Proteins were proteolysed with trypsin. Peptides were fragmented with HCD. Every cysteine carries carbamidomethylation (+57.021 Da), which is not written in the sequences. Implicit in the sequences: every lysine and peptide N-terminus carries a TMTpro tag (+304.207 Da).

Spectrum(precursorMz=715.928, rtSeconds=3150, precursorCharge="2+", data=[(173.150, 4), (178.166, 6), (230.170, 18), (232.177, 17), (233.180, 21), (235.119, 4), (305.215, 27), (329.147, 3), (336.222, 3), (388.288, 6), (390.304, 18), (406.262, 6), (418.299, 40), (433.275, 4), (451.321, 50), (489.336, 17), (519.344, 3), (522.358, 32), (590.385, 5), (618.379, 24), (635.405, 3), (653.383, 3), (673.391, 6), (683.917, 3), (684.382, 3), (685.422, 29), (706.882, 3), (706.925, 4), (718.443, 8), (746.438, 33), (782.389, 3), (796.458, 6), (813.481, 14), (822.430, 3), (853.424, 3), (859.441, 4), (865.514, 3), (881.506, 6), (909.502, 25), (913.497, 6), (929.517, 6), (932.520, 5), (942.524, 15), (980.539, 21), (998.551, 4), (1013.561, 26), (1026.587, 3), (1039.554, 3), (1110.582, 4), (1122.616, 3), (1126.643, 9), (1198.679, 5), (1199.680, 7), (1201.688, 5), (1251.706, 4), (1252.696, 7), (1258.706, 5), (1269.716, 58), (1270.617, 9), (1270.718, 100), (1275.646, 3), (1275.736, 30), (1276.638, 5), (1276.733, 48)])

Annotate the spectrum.
y1 451.321, y2 522.358, y3 685.422, y4 813.481, y5 942.524, y6 1013.561, b1 418.299, b2 489.336, b3 618.379, b4 746.438, b5 909.502, b6 980.539, y4-NH3 796.458, a1 390.304, a3 590.385, a4 718.443, a5 881.506, precursor-H2O++ 706.925, AEQ internal 329.147, intact tag 305.215

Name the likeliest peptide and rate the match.
LAEQYAK
How sure: 99%

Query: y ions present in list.
y1, y2, y3, y4, y5 and y6.